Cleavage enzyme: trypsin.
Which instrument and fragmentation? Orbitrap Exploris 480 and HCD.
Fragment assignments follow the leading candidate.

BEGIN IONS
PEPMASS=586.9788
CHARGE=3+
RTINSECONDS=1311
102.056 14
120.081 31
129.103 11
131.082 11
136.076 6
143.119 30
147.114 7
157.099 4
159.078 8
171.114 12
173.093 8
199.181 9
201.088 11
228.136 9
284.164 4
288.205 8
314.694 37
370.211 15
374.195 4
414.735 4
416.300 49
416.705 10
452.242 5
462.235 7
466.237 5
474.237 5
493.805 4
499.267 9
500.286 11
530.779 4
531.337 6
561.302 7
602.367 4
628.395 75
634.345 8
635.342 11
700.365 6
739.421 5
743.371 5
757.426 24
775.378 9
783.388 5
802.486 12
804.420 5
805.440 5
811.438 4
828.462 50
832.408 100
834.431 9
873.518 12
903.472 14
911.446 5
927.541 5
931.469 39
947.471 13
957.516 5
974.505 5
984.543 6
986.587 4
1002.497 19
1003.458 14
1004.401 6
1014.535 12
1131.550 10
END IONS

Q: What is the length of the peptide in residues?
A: Residues: 15.

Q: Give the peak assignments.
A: 147.114 y1 | 416.300 y3 | 314.694 y5^2 | 757.426 y6 | 828.462 y7 | 414.735 y7^2 | 499.267 b4 | 775.378 b6 | 832.408 b7 | 416.705 b7^2 | 931.469 b8 | 466.237 b8^2 | 1131.550 b10 | 129.103 y1-H2O | 739.421 y6-H2O | 370.211 y6-H2O^2 | 811.438 y7-NH3 | 903.472 a8 | 143.119 int(VA-CO) | 157.099 int(GV) | 171.114 int(VA) | 173.093 int(AE-CO) | 201.088 int(AE) | 228.136 int(GVA) | 102.056 imm E | 120.081 imm F

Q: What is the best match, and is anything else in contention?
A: {"NRIDEFGVAEPDIRK": "98%"}

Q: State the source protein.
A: Protein translocase subunit SecD (secD, A0A4P6HNP5, Solidesulfovibrio carbinolicus), residues 165 to 179.

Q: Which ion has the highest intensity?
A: That's b7 at m/z 832.408, in other words the first 7 residues (NRIDEFG), charge 1+.

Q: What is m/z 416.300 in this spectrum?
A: The peak at m/z 416.300 is y3: the last 3 residues (IRK), charge 1+.

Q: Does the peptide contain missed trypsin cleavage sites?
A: After R2 and R14; 2 in total.